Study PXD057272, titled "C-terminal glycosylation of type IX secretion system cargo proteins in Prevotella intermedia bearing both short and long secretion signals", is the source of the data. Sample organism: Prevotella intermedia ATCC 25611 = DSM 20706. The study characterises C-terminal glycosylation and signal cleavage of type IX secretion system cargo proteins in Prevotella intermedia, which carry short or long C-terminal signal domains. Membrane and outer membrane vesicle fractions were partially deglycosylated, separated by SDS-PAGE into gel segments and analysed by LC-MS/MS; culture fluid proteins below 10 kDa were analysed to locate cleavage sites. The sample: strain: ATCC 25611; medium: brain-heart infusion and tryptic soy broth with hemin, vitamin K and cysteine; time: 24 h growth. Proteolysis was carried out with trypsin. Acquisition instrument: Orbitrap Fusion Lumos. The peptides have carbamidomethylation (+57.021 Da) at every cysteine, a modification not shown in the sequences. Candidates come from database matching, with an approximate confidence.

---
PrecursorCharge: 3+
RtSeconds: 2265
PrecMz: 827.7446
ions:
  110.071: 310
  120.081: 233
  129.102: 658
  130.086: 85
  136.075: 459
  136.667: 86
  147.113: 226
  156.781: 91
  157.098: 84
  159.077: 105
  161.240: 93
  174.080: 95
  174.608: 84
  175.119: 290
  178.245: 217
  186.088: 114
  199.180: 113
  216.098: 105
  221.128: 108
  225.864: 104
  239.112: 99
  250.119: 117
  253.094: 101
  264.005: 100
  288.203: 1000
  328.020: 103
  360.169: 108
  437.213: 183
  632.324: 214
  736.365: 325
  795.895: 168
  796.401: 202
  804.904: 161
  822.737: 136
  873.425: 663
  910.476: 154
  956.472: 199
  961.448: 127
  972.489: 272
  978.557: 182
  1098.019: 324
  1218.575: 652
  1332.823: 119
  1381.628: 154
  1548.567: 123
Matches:
1. SRDVIANAEFDYKVHGFEDLR	0.90
Mods: none; Calculated monoisotopic mass: 2480.2084 Da; Precursor mass error: +1.4 ppm; Explained intensity: 59%; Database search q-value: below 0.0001; Measured neutral mass: 2480.212 Da; Residues the ladder does not order: S1-E9, F10-D11, G16-D19
Labelled peaks: {"Imm-H": 110.071, "Imm-F": 120.081, "Imm-Y": 136.075, "y1": 175.119, "internal AN": 186.088, "y2": 288.203, "y6-NH3²⁺": 360.169, "y7²⁺": 437.213, "y10²⁺": 632.324, "y6": 736.365, "b14-H2O²⁺": 795.895, "b14-H2O²⁺ iso1": 796.401, "b14²⁺": 804.904, "y7": 873.425, "b9": 956.472, "y8": 972.489, "b11": 1218.575, "b12": 1381.628}